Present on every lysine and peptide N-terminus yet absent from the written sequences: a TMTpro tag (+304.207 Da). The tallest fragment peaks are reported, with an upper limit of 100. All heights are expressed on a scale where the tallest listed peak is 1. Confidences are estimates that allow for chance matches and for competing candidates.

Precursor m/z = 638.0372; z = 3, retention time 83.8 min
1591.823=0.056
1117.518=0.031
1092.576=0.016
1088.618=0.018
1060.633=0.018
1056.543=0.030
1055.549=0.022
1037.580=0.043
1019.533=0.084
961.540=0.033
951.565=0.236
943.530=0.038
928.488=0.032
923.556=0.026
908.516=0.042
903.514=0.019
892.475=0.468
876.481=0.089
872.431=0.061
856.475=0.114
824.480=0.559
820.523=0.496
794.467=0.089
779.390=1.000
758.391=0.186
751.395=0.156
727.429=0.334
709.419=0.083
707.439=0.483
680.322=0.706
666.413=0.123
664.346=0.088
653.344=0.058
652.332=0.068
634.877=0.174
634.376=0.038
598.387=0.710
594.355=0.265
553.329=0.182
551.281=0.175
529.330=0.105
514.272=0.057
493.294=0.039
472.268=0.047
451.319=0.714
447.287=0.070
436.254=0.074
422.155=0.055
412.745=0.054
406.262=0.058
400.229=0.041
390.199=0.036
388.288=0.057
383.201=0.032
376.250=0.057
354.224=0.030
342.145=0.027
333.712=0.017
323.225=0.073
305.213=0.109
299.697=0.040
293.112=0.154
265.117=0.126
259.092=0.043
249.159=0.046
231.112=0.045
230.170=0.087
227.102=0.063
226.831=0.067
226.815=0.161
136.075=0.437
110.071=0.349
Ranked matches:
1. AAFLLMHPEFK (near certain)
Modifications: only the fixed ones | Elemental formula: C79[13C]14H144N16[15N]4O20S | Theoretical neutral mass: 1911.0938 Da | Error: -2.1 ppm | Backbone bonds with an ion: 10 of 10 | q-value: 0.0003 | Protein: Putative nucleoside-diphosphate-sugar epimerase (Bd3174, Q6MII3) | Taxon: Bdellovibrio bacteriovorus | Precursor neutral mass: 1911.090 Da
Interpreted peaks:
451.319  y1 +K
598.387  y2 +F
299.697  y2++
727.429  y3 +E
824.480  y4 +P
412.745  y4++
961.540  y5 +H
1092.576  y6 +M
376.250  b1 +A
447.287  b2 +A
594.355  b3 +F
707.439  b4 +L
820.523  b5 +L
951.565  b6 +M
1088.618  b7 +H
709.419  y3-H2O
943.530  y5-H2O
472.268  y5-H2O++
1060.633  a7
227.102  PE internal
110.071  immonium H
305.213  intact tag

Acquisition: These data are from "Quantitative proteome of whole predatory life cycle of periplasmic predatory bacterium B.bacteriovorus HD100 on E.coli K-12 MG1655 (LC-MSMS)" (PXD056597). Organism of origin: Bdellovibrio bacteriovorus HD100. Recorded for this sample: strain: HD100 and K-12 MG1655; material: cell pellet; genotype: wild type; medium: Ca/HEPES buffer. Digestion protease: trypsin. Tandem mass spectra were obtained on Orbitrap Fusion Lumos.